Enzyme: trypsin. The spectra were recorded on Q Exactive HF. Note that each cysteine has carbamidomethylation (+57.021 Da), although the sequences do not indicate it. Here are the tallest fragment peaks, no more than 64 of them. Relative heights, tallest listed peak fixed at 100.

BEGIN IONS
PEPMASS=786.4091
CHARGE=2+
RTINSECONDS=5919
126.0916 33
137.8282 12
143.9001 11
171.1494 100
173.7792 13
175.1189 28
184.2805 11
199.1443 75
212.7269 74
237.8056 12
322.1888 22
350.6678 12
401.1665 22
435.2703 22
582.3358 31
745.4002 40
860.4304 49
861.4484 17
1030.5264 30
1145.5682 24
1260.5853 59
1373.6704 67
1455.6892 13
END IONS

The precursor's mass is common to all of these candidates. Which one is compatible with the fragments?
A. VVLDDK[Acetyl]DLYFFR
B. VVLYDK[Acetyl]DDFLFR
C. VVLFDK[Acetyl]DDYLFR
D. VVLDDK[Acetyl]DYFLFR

Option D. The b and y ions that match come to 9 for A, 7 for B, 6 for C and 11 for D.

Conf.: 0.99
Marked peaks: 126.0916 (imm K(ac)-NH3), 171.1494 (a2), 175.1189 (y1), 199.1443 (b2), 322.1888 (y2), 401.1665 (int DDK[Acetyl]), 435.2703 (y3), 582.3358 (y4), 745.4002 (y5), 860.4304 (y6), 1030.5264 (y7), 1145.5682 (y8), 1260.5853 (y9), 1373.6704 (y10), 1455.6892 (y11-NH3)